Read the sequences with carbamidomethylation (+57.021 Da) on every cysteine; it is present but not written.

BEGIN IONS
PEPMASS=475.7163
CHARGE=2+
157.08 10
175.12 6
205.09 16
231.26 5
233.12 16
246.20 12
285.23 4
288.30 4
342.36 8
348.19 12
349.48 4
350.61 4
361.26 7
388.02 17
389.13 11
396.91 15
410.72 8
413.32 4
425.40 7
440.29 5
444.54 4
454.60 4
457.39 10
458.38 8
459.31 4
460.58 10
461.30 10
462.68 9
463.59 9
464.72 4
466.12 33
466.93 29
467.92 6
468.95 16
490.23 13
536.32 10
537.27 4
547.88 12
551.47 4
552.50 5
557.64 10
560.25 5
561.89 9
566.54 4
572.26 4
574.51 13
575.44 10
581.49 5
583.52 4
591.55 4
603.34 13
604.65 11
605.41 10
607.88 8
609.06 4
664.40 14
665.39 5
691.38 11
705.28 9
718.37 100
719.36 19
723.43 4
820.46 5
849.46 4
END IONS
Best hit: TMDLEDAR
Confidence in the match: confident
Modifications: none; Molecular formula: C37H63N11O16S; Calculated mass: 949.4175 Da; Mass error: +0.6 ppm; Cleavages seen: 7 of 7; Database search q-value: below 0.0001; Order not shown by the fragments: none
Fragment assignments:
- y6, 718.37
- y6 M+1, 719.36
- b2, 233.12
- a2, 205.09
- y5, 603.34
- y4, 490.23
- b3, 348.19
- y2, 246.20
- y1-H2O, 157.08
- b4, 461.30
- b6, 705.28
- y7++, 425.40
- y3, 361.26
- y1, 175.12
- y7, 849.46
- b5-H2O, 572.26

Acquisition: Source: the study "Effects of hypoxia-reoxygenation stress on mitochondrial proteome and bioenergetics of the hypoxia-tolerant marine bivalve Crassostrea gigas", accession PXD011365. Organism of origin: Magallana gigas. Recorded for this sample: material: gill mitochondria; extract: phosphoprotein-enriched mitochondrial proteins. Digestion: trypsin. Low-resolution MS/MS; allow 0.5 m/z on fragment masses.